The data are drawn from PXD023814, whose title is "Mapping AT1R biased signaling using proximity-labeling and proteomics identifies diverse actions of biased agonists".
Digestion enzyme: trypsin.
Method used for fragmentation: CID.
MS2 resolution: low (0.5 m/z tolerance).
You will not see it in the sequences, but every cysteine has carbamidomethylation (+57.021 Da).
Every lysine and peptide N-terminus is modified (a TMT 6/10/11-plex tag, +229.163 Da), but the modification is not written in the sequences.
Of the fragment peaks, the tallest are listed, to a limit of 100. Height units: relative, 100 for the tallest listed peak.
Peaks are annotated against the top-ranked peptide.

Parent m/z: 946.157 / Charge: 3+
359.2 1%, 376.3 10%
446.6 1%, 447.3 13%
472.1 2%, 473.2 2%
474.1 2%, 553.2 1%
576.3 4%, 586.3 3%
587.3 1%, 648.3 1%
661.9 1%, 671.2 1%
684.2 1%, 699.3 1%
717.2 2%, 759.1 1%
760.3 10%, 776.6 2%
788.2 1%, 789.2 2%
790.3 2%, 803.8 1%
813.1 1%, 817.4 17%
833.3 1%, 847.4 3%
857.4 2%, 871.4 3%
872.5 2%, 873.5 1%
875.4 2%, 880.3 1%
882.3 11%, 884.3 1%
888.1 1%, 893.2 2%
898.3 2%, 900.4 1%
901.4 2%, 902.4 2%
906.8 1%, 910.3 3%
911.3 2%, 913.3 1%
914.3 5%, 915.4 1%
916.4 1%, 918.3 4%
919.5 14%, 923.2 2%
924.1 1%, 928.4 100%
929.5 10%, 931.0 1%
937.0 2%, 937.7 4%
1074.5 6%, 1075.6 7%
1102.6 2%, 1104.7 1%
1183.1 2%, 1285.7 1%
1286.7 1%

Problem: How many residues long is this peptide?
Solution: A total of 22 residues.

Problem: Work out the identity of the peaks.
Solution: [(376.3, "y1"), (586.3, "y3"), (871.4, "y6"), (928.4, "y7"), (1102.6, "y9"), (776.6, "y13 2+"), (882.3, "y15 2+"), (1183.1, "y20 2+"), (472.1, "b2"), (1074.5, "b7"), (1075.6, "b18 2+"), (587.3, "y3 13C"), (872.5, "y6 13C"), (929.5, "y7 13C")]

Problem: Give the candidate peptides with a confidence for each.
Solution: EIPFNEDPNPNTHSSGPSTPLK
P(correct): 99%

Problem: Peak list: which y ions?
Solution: y1, y3, y6, y7, y9, y13, y15 and y20.